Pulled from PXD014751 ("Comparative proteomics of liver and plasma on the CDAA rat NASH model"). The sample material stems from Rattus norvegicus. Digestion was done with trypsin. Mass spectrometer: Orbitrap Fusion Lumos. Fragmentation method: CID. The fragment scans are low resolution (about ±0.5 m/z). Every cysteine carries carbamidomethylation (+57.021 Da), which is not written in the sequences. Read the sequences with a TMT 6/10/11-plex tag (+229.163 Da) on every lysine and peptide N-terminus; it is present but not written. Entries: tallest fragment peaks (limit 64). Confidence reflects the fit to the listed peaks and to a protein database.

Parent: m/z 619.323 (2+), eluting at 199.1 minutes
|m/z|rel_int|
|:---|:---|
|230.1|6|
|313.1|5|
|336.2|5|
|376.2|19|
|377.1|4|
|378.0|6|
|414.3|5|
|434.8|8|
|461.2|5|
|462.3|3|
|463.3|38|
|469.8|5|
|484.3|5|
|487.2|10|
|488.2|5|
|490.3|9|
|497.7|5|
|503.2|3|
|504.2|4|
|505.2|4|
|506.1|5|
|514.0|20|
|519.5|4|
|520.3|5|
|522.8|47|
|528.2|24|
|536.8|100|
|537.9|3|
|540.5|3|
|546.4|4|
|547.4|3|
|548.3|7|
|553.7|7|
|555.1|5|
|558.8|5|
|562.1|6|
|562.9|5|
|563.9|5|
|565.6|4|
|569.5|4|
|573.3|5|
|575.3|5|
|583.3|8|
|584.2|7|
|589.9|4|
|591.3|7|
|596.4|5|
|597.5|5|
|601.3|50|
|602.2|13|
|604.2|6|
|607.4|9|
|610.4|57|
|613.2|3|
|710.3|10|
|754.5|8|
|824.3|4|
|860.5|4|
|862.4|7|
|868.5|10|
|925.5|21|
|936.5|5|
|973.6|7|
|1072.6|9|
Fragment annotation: [(313.1, "y2+"), (484.3, "y4+"), (613.2, "y5+"), (710.3, "y6+"), (824.3, "y7+"), (414.3, "b2+"), (528.2, "b3+"), (754.5, "b5+"), (868.5, "b6+"), (925.5, "b7+"), (1072.6, "b8+"), (607.4, "b4-H2O+"), (610.4, "precursor-H2O++")]
Candidates:
  AINPENGFF (firm, 99%)
Share of listed intensity explained: 25% | Bonds covered: 7 of 8 | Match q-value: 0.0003